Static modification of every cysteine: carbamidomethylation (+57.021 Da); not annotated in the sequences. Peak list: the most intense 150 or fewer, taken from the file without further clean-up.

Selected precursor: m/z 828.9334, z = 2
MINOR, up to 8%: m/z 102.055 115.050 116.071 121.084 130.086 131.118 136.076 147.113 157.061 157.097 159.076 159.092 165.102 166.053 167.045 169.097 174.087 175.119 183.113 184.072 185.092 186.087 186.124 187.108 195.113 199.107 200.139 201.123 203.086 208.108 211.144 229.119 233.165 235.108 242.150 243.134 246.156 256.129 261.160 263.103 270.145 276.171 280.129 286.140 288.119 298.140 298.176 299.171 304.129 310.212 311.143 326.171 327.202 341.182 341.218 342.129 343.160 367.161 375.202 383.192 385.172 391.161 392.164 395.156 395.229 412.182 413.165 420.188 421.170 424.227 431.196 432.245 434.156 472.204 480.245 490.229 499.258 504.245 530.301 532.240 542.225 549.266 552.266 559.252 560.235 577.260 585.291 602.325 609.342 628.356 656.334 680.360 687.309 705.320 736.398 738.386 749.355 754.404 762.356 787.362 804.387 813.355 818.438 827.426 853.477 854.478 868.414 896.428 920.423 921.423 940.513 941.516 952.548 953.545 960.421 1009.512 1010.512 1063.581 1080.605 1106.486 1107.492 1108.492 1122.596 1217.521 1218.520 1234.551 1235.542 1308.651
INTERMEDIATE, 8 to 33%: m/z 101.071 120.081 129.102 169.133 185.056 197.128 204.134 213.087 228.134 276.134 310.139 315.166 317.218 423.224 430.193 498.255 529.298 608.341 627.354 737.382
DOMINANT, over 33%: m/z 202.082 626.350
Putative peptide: SNLDFQVVQPPDIGK, probability 99%
Formula: C74H117N19O24; Explained intensity: 70%; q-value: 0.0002; Precursor neutral mass: 1655.852 Da; Order not shown by the fragments: S1-N2
Ions assigned:
| m/z | ion |
|---|---|
| 626.350 | y6 |
| 202.082 | b2 |
| 627.354 | y6 isotope |
| 120.081 | imm F |
| 129.102 | y1-H2O |
| 204.134 | y2 |
| 310.139 | int. PPD |
| 529.298 | y5 |
| 737.382 | y7-NH3 |
| 276.134 | int. FQ |
| 317.218 | y3 |
| 228.134 | int. NL |
| 213.087 | int. PD |
| 423.224 | int. PPDI |
| 608.341 | y6-H2O |
| 430.193 | b4 |
| 101.071 | imm Q |
| 315.166 | b3 |
| 185.056 | b2-NH3 |
| 853.477 | y8 |
| 375.202 | int. FQV |
| 736.398 | y7-H2O |
| 490.229 | int. NLDF |
| 952.548 | y9 |
| 391.161 | int. DFQ |
| 413.165 | b4-NH3 |
| 200.139 | int. NL-CO |
| 738.386 | y7-NH3 isotope |
| 229.119 | int. LD |
| 628.356 | y6 2nd isotope |
| 203.086 | b2 isotope |
| 235.108 | int. DF-CO |
| 263.103 | int. DF |
| 147.113 | y1 |
| 609.342 | y6-H2O isotope |
| 432.245 | y4 |
| 577.260 | b5 |
| 201.123 | int. LD-CO |
| 705.320 | b6 |
| 854.478 | y8 isotope |
| 327.202 | int. QVV |
| 804.387 | b7 |
| 530.301 | y5 isotope |
| 343.160 | int. NLD |
| 130.086 | y1-NH3 |
| 326.171 | int. PDI |
| 298.140 | b3-NH3 |
| 174.087 | a2 |
| 185.092 | int. PD-CO |
| 1080.605 | y10 |
| 480.245 | int. PPDIG |
| 412.182 | b4-H2O |
| 424.227 | int. PPDI isotope |
| 186.124 | y2-H2O |
| 953.545 | y9 isotope |
| 383.192 | int. PDIG |
| 549.266 | a5 |
| 754.404 | y7 |
| 286.140 | int. DIG |
| 187.108 | y2-NH3 |
| 559.252 | b5-H2O |
| 1063.581 | y10-NH3 |
| 431.196 | b4 isotope |
| 787.362 | b7-NH3 |
| 687.309 | b6-H2O |
| 560.235 | b5-NH3 |
| 121.084 | imm F isotope |
| 392.164 | int. DFQ isotope |
| 504.245 | int. LDFQ |
| 311.143 | int. PPD isotope |
| 184.072 | b2-H2O |
| 195.113 | int. PP |

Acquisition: The sample analysed here came from Synechococcus elongatus PCC 7942 = FACHB-805. The sample: strain: PCC 7942; material: isolated thylakoid membranes; genotype: wild type; medium: BG11; treatment: growth light (40 µmol photons m-2 s-1); time: 14 days. Protein cleavage by trypsin. The measurements were made on Q Exactive.